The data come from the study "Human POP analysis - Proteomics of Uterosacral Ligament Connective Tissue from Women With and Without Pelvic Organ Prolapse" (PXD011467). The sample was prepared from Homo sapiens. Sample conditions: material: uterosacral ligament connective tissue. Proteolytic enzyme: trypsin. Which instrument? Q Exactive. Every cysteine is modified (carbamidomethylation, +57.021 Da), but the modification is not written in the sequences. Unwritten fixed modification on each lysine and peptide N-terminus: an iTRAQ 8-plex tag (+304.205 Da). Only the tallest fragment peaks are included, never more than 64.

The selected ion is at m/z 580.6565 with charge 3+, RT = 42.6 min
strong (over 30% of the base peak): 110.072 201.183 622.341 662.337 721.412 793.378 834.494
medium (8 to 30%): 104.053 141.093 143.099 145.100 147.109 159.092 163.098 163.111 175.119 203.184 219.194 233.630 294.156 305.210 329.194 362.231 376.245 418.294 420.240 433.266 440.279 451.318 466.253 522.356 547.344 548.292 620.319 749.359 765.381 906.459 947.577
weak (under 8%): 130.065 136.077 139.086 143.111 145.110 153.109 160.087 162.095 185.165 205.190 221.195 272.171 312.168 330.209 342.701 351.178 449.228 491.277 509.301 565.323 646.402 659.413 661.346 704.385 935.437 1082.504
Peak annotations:
- immonium M, 104.05
- immonium H, 110.07
- y1, 175.12
- y4(2+), 233.63
- y2, 272.17
- int(GVH), 294.16
- intact tag, 305.21
- y3-17, 312.17
- y3, 329.19
- int(GVHG), 351.18
- b1, 376.25
- b2, 433.27
- y4-17, 449.23
- y4, 466.25
- y5-17, 548.29
- y5, 565.32
- y6, 622.34
- y7-17, 704.39
- y7, 721.41
- y8, 834.49
- y9, 947.58
Peptide call: AGNNMLLVGVHGPR with an M+1 precursor
Confidence: 0.90
Molecular formula: C68[13C]7H127N24[15N]O20S
Calculated mass: 1737.9615 Da
Cleavages seen: 11 of 13
Measured neutral mass: 1738.948 Da (M+1 peak)